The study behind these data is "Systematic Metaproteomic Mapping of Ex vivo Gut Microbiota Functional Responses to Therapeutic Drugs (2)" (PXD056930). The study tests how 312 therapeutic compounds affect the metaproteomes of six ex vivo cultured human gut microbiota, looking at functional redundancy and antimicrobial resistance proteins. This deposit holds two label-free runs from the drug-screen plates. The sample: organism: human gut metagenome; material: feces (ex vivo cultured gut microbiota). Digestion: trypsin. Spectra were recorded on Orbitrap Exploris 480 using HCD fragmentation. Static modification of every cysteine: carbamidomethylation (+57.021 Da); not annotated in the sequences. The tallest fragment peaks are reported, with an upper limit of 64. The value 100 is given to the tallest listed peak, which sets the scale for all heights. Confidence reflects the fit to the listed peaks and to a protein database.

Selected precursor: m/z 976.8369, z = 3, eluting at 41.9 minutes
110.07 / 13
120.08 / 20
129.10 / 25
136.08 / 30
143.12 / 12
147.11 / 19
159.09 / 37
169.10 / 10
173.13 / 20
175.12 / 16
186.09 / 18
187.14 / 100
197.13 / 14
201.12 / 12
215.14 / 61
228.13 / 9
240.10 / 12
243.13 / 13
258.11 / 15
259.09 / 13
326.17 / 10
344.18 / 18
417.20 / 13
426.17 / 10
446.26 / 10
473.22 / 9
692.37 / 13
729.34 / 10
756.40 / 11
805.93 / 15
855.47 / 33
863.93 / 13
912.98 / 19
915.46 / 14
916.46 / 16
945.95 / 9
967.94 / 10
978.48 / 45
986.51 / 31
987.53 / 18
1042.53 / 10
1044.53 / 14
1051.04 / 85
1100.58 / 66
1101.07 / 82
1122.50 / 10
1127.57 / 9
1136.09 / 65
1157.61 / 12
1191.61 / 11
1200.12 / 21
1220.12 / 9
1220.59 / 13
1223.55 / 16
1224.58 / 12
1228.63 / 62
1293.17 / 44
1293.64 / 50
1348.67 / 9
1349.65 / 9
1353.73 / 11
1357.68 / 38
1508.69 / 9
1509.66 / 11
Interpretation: TLEEGQAVEFDVVQGNRGEQAANVVRL (confidence 0.99)
Modified residues: none; Error: +5.2 ppm; Matched intensity: 57%; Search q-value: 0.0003; Measured neutral mass: 2927.489 Da; Residues whose order the peaks leave open: T1-L2, G15-L27
Explained peaks:
110.07 / 13 "none"
120.08 / 20 "imm F"
129.10 / 25 "none"
136.08 / 30 "none"
143.12 / 12 "none"
147.11 / 19 "none"
159.09 / 37 "none"
169.10 / 10 "none"
173.13 / 20 "none"
175.12 / 16 "none"
186.09 / 18 "GQ internal"
187.14 / 100 "a2"
197.13 / 14 "b2-H2O"
201.12 / 12 "none"
215.14 / 61 "b2"
228.13 / 9 "VQ internal"
240.10 / 12 "none"
243.13 / 13 "LE internal"
258.11 / 15 "none"
259.09 / 13 "EE internal"
326.17 / 10 "b3-H2O"
344.18 / 18 "b3"
417.20 / 13 "none"
426.17 / 10 "none"
446.26 / 10 "none"
473.22 / 9 "b4"
692.37 / 13 "y13++"
729.34 / 10 "b7"
756.40 / 11 "y14++"
805.93 / 15 "y15++"
855.47 / 33 "y16++"
863.93 / 13 "none"
912.98 / 19 "y17++"
915.46 / 14 "none"
916.46 / 16 "none"
945.95 / 9 "none"
967.94 / 10 "none"
978.48 / 45 "none"
986.51 / 31 "y18++"
987.53 / 18 "none"
1042.53 / 10 "y19-NH3++"
1044.53 / 14 "none"
1051.04 / 85 "y19++"
1100.58 / 66 "y20++"
1101.07 / 82 "none"
1122.50 / 10 "none"
1127.57 / 9 "y21-NH3++"
1136.09 / 65 "y21++"
1157.61 / 12 "none"
1191.61 / 11 "y22-NH3++"
1200.12 / 21 "y22++"
1220.12 / 9 "y23-NH3++"
1220.59 / 13 "none"
1223.55 / 16 "none"
1224.58 / 12 "none"
1228.63 / 62 "y23++"
1293.17 / 44 "y24++"
1293.64 / 50 "none"
1348.67 / 9 "y25-H2O++"
1349.65 / 9 "none"
1353.73 / 11 "none"
1357.68 / 38 "y25++"
1508.69 / 9 "none"
1509.66 / 11 "none"